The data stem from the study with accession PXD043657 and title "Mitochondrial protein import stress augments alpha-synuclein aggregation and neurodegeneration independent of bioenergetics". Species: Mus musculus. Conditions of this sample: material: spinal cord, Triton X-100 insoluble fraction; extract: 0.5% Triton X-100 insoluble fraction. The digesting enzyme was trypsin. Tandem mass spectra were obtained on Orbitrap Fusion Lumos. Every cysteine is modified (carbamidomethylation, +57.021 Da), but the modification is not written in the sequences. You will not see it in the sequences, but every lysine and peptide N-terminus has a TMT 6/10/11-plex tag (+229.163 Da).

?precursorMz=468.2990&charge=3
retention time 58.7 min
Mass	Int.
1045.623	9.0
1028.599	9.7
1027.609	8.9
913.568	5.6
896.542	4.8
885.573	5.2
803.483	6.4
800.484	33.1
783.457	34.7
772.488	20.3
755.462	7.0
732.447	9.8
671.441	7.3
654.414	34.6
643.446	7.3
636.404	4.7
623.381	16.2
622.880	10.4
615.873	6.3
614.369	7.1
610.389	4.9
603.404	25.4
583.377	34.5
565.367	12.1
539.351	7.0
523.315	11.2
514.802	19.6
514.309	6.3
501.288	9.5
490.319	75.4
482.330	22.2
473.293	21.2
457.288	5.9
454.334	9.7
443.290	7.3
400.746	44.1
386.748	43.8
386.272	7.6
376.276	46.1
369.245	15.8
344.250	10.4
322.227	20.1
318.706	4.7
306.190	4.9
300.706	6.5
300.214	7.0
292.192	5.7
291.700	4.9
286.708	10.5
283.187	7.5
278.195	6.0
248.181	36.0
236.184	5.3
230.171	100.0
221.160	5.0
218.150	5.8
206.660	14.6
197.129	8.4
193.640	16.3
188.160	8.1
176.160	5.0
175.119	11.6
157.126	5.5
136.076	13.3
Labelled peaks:
m/z 230.171: whole tag
m/z 490.319: y2
m/z 376.276: y1
m/z 400.746: b5++
m/z 783.457: b5-NH3
m/z 654.414: b4-NH3
m/z 583.377: b3-NH3
m/z 800.484: b5
m/z 603.404: y3
m/z 482.330: b2-NH3
m/z 473.293: y2-NH3
m/z 772.488: a5
m/z 193.640: b1++
m/z 732.447: y4
m/z 1027.609: b7
m/z 386.272: b1
m/z 643.446: a4
m/z 671.441: b4
m/z 300.706: b3++
m/z 803.483: y5
m/z 514.309: b7++
m/z 457.288: b6++
m/z 292.192: b3-NH3++
m/z 913.568: b6
m/z 885.573: a6
m/z 291.700: b3-H2O++
m/z 896.542: b6-NH3
Best hit: RITAELNK (confidence 99%)
Molecular formula: C56[13C]8H113N15[15N]2O17; Mass error: +3.0 ppm; Cleavages seen: 6 of 7; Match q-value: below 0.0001